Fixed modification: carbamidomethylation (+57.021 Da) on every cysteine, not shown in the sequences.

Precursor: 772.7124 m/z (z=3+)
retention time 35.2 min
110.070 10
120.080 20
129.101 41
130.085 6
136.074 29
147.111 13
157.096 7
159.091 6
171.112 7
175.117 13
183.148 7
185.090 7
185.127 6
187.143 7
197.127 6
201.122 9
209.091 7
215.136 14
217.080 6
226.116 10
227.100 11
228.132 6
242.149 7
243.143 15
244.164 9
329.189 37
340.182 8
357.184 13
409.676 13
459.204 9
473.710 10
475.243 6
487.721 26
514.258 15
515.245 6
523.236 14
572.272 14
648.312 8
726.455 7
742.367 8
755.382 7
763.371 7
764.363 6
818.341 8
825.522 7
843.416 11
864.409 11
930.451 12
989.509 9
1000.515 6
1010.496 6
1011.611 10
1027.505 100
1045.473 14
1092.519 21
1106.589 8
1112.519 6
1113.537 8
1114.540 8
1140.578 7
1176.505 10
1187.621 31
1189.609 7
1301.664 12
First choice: CDKPVAM(+15.99)VGAMLPSTGLGADGPR (confidence 90%)
Modified residues: oxidation on M7
Calculated mass: 2315.1072 Da
Precursor error: +3.5 ppm
Share of listed intensity explained: 42%
Cleavages seen: 13 of 22
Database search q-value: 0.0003
Identified fragments:
y1: 175.117
y3: 329.189
y5: 515.245
y6: 572.272
y8: 742.367
y9: 843.416
y10: 930.451
y11: 1027.505
y11++: 514.258
y12: 1140.578
b7: 818.341
b7++: 409.676
b8++: 459.204
b9++: 487.721
b10: 1045.473
b10++: 523.236
b11: 1176.505
b17-NH3++: 864.409
internal VGA: 228.132
internal LGA: 242.149

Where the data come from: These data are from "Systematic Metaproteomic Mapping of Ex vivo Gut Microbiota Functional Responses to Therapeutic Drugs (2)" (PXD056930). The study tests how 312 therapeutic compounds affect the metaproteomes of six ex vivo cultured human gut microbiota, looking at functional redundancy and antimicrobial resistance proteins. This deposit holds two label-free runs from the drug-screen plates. Sample details: organism: human gut metagenome; material: feces (ex vivo cultured gut microbiota). Protease used: trypsin. Recorded with HCD fragmentation (instrument: Orbitrap Exploris 480).